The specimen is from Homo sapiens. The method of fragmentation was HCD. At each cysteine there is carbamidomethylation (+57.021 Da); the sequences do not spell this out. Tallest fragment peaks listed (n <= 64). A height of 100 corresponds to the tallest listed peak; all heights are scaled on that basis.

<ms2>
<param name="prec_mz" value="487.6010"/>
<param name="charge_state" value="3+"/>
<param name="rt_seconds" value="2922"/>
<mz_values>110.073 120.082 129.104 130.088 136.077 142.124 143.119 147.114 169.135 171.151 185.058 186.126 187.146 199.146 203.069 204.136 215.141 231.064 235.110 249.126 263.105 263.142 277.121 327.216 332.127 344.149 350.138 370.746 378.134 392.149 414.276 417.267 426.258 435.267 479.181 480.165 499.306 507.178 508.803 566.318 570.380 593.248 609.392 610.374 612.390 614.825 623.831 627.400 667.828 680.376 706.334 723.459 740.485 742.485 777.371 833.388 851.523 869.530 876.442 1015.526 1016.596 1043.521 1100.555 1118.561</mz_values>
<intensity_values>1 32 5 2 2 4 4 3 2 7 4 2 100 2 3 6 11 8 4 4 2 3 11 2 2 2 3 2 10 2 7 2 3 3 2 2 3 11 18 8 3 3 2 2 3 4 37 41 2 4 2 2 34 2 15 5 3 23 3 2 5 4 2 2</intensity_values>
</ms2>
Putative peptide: TIDDFEIGRPLGK [99%]
Modifications: none
Formula: C65H105N17O21
Backbone bonds with an ion: 11 of 12
From protein: Aurora kinase B (AURKB, Q96GD4)
Residues: 73-85
Species: Homo sapiens
Neutral mass: 1459.781 Da
Order not shown by the fragments: P10-L11
Marked peaks: a2 (187.146), y6 (627.400), y11++ (623.831), y7 (740.485), immonium F (120.082), y8 (869.530), y9++ (508.803), b2 (215.141), DDFE internal (507.178), FE internal (277.121), DDF internal (378.134), y10++ (566.318), DD internal (231.064), y4 (414.276), y2 (204.136), y9 (1016.596), y1-H2O (129.104), DF-CO internal (235.110), y11-H2O++ (614.825), y12++ (680.376), FE-CO internal (249.126), y1 (147.114), y8-H2O (851.523), y8++ (435.267), DD-CO internal (203.069), y5 (570.380), y8-H2O++ (426.258), y1-NH3 (130.088), y7++ (370.746), DF internal (263.105), DFE internal (392.149), y6-NH3 (610.374), y7-NH3 (723.459), IDD internal (344.149), IGR internal (327.216), y2-H2O (186.126)